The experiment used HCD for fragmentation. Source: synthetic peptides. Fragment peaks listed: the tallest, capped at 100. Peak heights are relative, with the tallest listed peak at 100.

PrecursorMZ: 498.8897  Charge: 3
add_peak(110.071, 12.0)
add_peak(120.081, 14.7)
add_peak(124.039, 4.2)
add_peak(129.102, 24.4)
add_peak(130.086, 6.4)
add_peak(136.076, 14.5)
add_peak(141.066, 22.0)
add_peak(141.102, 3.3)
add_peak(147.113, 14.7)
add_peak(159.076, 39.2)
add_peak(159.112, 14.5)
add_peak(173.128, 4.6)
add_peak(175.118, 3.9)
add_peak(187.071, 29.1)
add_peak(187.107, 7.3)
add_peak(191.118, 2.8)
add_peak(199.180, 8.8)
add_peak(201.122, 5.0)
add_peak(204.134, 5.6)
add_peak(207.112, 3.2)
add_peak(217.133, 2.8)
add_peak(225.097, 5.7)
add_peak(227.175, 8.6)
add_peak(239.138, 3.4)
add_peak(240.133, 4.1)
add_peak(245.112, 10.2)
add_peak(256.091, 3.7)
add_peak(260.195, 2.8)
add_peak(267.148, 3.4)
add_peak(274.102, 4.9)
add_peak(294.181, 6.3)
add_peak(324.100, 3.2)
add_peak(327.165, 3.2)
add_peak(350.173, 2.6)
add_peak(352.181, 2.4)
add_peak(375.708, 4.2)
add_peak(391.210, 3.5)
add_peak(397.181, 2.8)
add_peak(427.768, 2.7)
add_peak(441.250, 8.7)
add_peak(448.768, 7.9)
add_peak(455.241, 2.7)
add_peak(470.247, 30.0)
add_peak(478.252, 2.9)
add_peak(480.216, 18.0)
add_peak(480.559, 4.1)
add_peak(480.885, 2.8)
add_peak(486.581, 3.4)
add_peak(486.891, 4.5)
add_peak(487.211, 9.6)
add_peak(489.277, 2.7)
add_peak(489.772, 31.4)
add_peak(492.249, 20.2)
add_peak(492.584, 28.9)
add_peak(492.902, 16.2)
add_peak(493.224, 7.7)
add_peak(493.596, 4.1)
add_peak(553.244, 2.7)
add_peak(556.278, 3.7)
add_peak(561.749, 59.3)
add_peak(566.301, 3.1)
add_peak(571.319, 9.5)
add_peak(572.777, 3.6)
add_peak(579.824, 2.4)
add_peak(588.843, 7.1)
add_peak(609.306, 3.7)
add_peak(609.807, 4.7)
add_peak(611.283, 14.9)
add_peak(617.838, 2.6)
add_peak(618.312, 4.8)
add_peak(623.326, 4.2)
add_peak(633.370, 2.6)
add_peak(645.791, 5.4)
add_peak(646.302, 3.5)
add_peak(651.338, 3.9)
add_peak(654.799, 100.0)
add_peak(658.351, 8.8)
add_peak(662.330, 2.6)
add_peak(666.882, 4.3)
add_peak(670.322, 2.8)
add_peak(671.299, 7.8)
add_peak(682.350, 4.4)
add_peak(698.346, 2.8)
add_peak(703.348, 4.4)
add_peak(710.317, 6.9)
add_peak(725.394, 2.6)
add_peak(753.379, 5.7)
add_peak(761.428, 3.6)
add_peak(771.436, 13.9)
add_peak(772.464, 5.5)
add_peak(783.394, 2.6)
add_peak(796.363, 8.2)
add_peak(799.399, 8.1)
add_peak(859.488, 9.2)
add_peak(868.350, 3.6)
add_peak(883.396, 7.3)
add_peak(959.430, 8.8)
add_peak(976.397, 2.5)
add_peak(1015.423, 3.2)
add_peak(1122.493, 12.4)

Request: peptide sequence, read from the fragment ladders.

A neutral mass of 1493.647 Da follows from the precursor at m/z 498.8897 with charge 3+.

y series (read from the C-terminus; start 19.018, water plus a proton):
y1 147.113: +128.095 = K
y2 294.181: +147.068 = F
y3 441.250: +147.069 = F
y4 556.278: +115.028 = D
y5 671.299: +115.021 = D
y6 799.399: +128.100 = K
y7 959.430: +160.031 = C(+57.02)
y8 1122.493: +163.063 = Y
What is left from the last y ion to MH+: 372.16 = a gap consistent with W + W

The b ions, taken from the N-terminus, build up from a proton (1.007):
b? 187.071: +186.064 = a gap consistent with W, or A + D, or E + G
b? 274.102: +87.031 = S

The complement of y 1122.493 lies 99.07 from b 274.102: V

Result: [gap 186.064]SVYC[Carbamidomethyl]KDDFFK, incomplete where a mass is shown.

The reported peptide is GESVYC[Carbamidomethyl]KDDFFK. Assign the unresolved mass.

Gap 186.064 -> GE (186.064)
Peptide mass: 1493.650 Da (calculated).

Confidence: confident
Fragment matches:
- 654.799: y10²⁺
- 561.749: y8²⁺
- 159.076: a2
- 187.071: b2
- 129.102: y1-H2O
- 480.216: y7²⁺
- 611.283: y9²⁺
- 147.113: y1
- 120.081: Imm-F
- 159.112: SV-CO internal
- 136.076: Imm-Y
- 1122.493: y8
- 959.430: y7
- 441.250: y3
- 799.399: y6
- 671.299: y5
- 187.107: SV internal
- 710.317: y11-H2O²⁺
- 130.086: y1-NH3
- 294.181: y2
- 645.791: y10-H2O²⁺
- 274.102: b3
- 256.091: b3-H2O
- 556.278: y4
- 324.100: YC[Carbamidomethyl] internal
- 350.173: SVY internal